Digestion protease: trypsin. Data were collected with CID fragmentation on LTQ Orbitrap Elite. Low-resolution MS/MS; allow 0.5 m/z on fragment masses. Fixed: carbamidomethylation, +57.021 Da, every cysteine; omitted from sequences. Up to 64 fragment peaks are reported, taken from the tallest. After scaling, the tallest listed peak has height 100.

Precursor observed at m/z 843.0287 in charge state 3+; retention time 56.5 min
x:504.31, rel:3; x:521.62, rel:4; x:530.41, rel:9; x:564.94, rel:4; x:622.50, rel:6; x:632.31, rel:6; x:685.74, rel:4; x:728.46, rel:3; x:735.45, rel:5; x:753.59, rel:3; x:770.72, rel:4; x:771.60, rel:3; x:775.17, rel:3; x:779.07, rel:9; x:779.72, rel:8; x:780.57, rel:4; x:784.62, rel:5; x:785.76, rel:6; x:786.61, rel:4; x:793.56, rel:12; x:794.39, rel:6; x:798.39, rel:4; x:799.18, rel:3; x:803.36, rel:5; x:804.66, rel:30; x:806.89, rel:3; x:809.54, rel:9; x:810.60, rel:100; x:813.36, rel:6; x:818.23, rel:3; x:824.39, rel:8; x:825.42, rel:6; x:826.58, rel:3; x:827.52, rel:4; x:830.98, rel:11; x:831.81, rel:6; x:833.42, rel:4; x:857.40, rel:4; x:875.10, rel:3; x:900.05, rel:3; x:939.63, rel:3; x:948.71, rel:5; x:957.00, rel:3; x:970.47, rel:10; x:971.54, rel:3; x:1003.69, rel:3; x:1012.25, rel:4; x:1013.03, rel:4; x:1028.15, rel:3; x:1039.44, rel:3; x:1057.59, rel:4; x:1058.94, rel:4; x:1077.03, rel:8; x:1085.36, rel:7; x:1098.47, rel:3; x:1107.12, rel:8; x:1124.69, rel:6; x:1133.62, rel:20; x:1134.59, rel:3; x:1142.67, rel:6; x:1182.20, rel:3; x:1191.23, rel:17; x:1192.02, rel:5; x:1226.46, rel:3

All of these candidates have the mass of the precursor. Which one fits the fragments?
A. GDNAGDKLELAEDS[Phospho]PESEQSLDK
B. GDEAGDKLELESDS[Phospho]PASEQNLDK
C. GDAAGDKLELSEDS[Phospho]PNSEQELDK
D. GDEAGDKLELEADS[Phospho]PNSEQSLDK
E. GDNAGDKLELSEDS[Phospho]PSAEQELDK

Answer: C
Ion types: b and y; matched: 8 for A, 9 for B, 19 for C, 8 for D and 13 for E.

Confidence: 90%
Annotated peaks: 504.31: y4; 530.41: y9++; 632.31: y5; 728.46: b8; 779.07: y13++; 810.60: precursor-H3PO4+++; 824.39: y22+++; 857.40: b9; 957.00: y16++; 970.47: b10; 971.54: b10 M+1; 1028.15: b20-H3PO4++; 1057.59: b11; 1107.12: y19++; 1133.62: b21++ or y20-H2O++; 1191.23: b22++; 1226.46: y10